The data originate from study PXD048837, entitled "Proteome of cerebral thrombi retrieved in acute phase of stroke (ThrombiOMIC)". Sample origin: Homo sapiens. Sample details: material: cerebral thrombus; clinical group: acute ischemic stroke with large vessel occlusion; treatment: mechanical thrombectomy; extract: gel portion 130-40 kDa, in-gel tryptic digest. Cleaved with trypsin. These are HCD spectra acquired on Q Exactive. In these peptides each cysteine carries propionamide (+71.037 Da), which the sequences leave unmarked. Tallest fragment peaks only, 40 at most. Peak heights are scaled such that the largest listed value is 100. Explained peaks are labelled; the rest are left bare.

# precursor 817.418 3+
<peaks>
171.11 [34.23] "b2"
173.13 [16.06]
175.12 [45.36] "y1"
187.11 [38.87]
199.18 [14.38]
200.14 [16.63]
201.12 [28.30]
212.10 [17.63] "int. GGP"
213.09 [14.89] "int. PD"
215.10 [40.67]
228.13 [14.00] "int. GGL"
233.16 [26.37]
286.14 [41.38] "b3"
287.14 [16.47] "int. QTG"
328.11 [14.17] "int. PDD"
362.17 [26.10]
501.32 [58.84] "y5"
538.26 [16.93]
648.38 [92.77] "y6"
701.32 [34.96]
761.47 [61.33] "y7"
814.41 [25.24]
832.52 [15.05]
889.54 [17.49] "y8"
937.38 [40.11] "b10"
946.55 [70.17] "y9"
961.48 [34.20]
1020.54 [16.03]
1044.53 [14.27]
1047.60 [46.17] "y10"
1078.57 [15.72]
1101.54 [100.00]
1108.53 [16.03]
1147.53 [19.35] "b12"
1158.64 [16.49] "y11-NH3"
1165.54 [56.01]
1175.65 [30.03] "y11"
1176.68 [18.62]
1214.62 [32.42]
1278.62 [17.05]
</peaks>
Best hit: GLDLN[-17.0265]GGPDDPLQQTGQLFGGLVR
Certainty: medium